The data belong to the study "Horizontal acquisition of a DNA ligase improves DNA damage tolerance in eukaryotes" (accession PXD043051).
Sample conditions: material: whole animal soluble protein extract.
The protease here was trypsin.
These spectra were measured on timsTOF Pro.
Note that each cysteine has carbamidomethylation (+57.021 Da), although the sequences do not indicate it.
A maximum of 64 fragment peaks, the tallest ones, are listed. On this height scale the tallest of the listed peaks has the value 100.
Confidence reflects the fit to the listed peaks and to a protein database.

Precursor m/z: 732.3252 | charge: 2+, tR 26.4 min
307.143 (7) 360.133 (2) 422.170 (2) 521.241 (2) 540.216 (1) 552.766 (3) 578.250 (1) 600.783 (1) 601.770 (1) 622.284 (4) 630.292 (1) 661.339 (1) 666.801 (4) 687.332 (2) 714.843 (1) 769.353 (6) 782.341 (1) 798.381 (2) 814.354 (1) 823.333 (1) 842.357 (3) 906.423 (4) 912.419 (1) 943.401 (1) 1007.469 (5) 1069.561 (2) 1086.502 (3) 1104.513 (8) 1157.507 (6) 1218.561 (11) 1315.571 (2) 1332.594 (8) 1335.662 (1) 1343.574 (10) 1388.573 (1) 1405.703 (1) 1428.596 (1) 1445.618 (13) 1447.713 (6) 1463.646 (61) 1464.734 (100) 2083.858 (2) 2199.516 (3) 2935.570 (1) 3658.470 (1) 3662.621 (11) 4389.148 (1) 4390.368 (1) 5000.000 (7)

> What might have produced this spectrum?
  MNNPTHFTVDCK, probability 99%

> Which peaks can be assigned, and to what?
[(1463.646, "precursor"), (1218.561, "y10"), (1332.594, "y11"), (1104.513, "y9"), (307.143, "y2"), (1157.507, "b10"), (769.353, "y6"), (1007.469, "y8"), (906.423, "y7"), (666.801, "y11^2+"), (622.284, "y5"), (842.357, "b7"), (552.766, "y9^2+"), (1086.502, "y9-18"), (1315.571, "y11-17"), (360.133, "b3"), (422.170, "y3"), (521.241, "y4"), (943.401, "b8"), (600.783, "y10-18^2+"), (540.216, "b5-18")]

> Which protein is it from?
Calponin-homology (CH) domain-containing protein (XAT740_LOCUS12059, A0A814EYK4, Adineta ricciae), residues 803 to 814 (shared; other genes: 1).

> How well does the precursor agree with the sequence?
Theoretical m/z 732.3239; mass error +1.7 ppm.

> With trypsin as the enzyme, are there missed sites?
There are none.

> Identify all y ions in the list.
y2, y3, y4, y5, y6, y7, y8, y9, y10 and y11.